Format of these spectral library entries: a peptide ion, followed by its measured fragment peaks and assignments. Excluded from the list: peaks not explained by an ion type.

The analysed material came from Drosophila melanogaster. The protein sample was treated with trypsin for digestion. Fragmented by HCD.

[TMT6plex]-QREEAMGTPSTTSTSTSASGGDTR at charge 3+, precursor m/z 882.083
<peaks>
157.097 | 8 (int PS-CO)
158.093 | 7 (y1-NH3)
175.119 | 23 (y1)
185.092 | 12 (int PS)
230.171 | 11 (whole tag)
259.141 | 7 (y2-NH3)
276.167 | 100 (y2)
487.752 | 11 (b6 2+)
516.263 | 19 (b7 2+)
566.786 | 19 (b8 2+)
592.270 | 7 (y6)
658.828 | 10 (b10 2+)
659.330 | 12 (b10 2+ isotope)
663.305 | 8 (y7)
750.338 | 22 (y8)
826.429 | 7 (b5-NH3)
851.390 | 19 (y9)
938.418 | 20 (y10)
1031.517 | 8 (b7)
1039.467 | 12 (y11)
1104.568 | 25 (a8)
1114.554 | 14 (b8-H2O)
1126.500 | 20 (y12)
1132.559 | 11 (b8)
1227.545 | 9 (y13)
1415.625 | 7 (y15)
</peaks>
Conf.: very strong, 99%

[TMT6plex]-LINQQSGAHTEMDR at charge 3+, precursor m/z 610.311
<peaks>
110.072 | 100 (H immonium)
158.093 | 10 (y1-NH3)
175.119 | 75 (y1)
230.171 | 65 (whole tag)
231.098 | 7 (int TE)
239.114 | 9 (int HT)
273.120 | 7 (y2-NH3)
315.260 | 20 (a1)
343.255 | 72 (b1)
385.667 | 15 (y6-H2O 2+)
394.672 | 13 (y6 2+)
421.187 | 17 (y3)
428.344 | 7 (a2)
456.339 | 59 (b2)
542.387 | 7 (a3)
550.230 | 18 (y4)
570.382 | 59 (b3)
651.278 | 49 (y5)
670.447 | 11 (a4)
698.441 | 22 (b4)
788.337 | 19 (y6)
826.499 | 7 (b5)
859.374 | 9 (y7)
916.396 | 19 (y8)
970.555 | 11 (b7)
985.418 | 7 (y9-H2O)
1003.429 | 31 (y9)
1013.596 | 7 (a8)
1041.592 | 7 (b8)
</peaks>
Conf.: very strong, 99%

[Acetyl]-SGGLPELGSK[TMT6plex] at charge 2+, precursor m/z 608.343
<peaks>
169.061 | 27 (b2-H2O)
187.072 | 12 (b2)
199.108 | 21 (int PE-CO)
226.083 | 3 (b3-H2O)
227.103 | 24 (int PE)
230.171 | 100 (whole tag)
244.093 | 39 (b3)
340.187 | 4 (int LPE)
376.276 | 8 (y1)
463.309 | 9 (y2)
520.331 | 32 (y3)
633.415 | 29 (y4)
744.449 | 4 (y5-H2O)
762.458 | 11 (y5)
859.511 | 23 (y6)
</peaks>
Conf.: very strong, 99%

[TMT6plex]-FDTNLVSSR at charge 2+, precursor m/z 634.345
<peaks>
112.087 | 13 (R-NH3 immonium)
120.081 | 21 (F immonium)
158.093 | 36 (y1-NH3)
175.119 | 63 (y1)
200.140 | 11 (int NL-CO)
216.098 | 32 (int TN)
217.082 | 11 (int DT)
228.134 | 10 (int NL)
230.170 | 79 (whole tag)
245.125 | 21 (y2-NH3)
262.151 | 16 (y2)
313.115 | 11 (int DTN-H2O)
329.182 | 24 (int TNL)
331.125 | 20 (int DTN)
332.156 | 14 (y3-NH3)
349.183 | 12 (y3)
349.243 | 15 (a1)
377.238 | 15 (b1)
444.209 | 10 (int DTNL)
492.266 | 45 (b2)
561.335 | 11 (y5)
575.303 | 8 (b3-H2O)
593.314 | 31 (b3)
679.362 | 30 (a4)
707.357 | 100 (b4)
776.426 | 39 (y7)
792.447 | 20 (a5)
820.440 | 21 (b5)
891.453 | 9 (y8)
</peaks>
Conf.: very strong, 99%

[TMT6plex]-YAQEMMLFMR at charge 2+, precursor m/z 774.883
<peaks>
112.087 | 9 (R-NH3 immonium)
120.081 | 62 (F immonium)
136.076 | 50 (Y immonium)
158.093 | 16 (y1-NH3)
175.119 | 70 (y1)
200.103 | 9 (int AQ)
230.170 | 100 (whole tag)
258.109 | 9 (int QE)
289.133 | 12 (y2-NH3)
329.146 | 10 (int AQE)
365.239 | 20 (a1)
393.234 | 18 (b1)
464.272 | 12 (b2)
592.331 | 13 (b3)
721.373 | 40 (b4)
828.393 | 10 (y6)
852.414 | 28 (b5)
983.455 | 23 (b6)
</peaks>
Conf.: very strong, 99%